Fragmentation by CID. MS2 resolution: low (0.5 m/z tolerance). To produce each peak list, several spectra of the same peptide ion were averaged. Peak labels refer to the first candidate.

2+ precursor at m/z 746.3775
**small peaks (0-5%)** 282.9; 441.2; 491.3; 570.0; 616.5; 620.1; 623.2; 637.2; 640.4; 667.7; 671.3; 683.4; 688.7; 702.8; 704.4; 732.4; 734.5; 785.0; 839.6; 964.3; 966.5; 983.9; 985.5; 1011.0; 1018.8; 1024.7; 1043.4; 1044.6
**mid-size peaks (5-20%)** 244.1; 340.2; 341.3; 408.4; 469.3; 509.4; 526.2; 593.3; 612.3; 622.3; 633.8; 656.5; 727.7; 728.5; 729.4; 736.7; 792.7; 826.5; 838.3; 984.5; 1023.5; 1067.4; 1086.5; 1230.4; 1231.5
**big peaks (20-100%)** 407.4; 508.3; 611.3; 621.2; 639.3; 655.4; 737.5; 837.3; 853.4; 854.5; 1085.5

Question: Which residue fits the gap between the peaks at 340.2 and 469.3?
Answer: The separation is 129.1, consistent with glutamate (E) at residue mass 129.0.

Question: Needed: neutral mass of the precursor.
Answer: Using (m/z − 1.00728) × 2, the mass is 1490.740 Da.

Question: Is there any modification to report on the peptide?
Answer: Yes, it bears cyclisation to pyroglutamate on E1.

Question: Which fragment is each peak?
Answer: 244.1 is y(2), 340.2 is b(3), 407.4 is y(3), 408.4 is y(3) isotope, 441.2 is a(4), 469.3 is b(4), 491.3 is y(4)-NH3, 508.3 is y(4) or b(5)-H2O, 526.2 is b(5), 621.2 is b(6)-H2O, 639.3 is b(6), 640.4 is b(6) isotope, 655.4 is y(5), 656.5 is y(5) isotope, 737.5 is prec-H2O++, 837.3 is b(8), 838.3 is b(8) isotope, 853.4 is y(7), 854.5 is y(7) isotope, 984.5 is b(9), 985.5 is b(9) isotope, 1023.5 is y(9), 1024.7 is y(9) isotope, 1067.4 is b(10)-H2O, 1085.5 is b(10), 1086.5 is b(10) isotope, 1230.4 is b(11)-H2O, 1231.5 is b(11)-H2O isotope

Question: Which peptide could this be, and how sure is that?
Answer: E[Glu->pyro-Glu]NNEGIVVFTYPK [99%]

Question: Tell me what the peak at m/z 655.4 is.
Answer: Ion y(5) is the peak at m/z 655.4: the last 5 residues (FTYPK), charge 1+.

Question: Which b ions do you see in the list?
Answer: b3, b4, b5, b6, b8, b9 and b10.

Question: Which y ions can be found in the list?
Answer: y2, y3, y5, y7 and y9.